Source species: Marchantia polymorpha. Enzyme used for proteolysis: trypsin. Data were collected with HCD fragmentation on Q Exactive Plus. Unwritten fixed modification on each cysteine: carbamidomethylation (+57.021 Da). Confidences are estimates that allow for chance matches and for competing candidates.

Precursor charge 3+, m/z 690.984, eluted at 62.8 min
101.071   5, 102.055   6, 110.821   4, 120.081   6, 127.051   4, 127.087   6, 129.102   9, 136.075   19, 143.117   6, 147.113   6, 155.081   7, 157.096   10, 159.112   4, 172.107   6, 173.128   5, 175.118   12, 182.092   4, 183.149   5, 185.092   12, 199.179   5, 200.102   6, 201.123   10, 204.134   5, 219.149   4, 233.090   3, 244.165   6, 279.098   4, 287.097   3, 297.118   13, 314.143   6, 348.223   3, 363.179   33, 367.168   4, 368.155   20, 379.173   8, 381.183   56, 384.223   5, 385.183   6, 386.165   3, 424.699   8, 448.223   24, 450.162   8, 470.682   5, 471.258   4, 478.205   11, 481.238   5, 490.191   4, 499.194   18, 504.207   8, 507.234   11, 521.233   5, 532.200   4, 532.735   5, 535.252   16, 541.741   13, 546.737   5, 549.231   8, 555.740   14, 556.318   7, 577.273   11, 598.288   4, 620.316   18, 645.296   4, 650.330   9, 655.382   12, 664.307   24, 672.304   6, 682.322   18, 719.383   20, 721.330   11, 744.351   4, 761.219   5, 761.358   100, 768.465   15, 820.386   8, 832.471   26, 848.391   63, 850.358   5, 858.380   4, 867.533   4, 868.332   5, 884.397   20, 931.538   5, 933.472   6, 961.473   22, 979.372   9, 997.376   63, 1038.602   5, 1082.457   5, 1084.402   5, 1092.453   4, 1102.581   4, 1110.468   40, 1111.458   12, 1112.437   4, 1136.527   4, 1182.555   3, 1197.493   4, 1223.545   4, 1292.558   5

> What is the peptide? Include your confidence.
GPSESHSDAEILSPSVDGMR
Reliability: 99%

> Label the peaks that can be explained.
102.06 E immonium
127.09 a2
155.08 b2
157.10 int(PS-CO)
173.13 int(LS-CO)
175.12 y1
182.09 y3²⁺
185.09 int(PS)
201.12 int(LS)
363.18 y3
381.18 y7²⁺
424.70 y8²⁺
478.21 y4
481.24 y9²⁺
490.19 b10-H2O²⁺
499.19 b10²⁺
546.74 b11-H2O²⁺
555.74 b11²⁺
577.27 y5
664.31 y6
761.36 y7
848.39 y8
868.33 b9
961.47 y9
979.37 b10-H2O
997.38 b10
1092.45 b11-H2O
1110.47 b11
1223.55 b12
1292.56 b13-H2O
Probable second peptide in the scan: QANALYWSPM[+15.9949]GK [z=2] - y1 147.11, b2 200.10, y2 204.13, b3 314.14, b4 385.18, y4 448.22, y5 535.25, y6 721.33, y7 884.40, y10 1182.56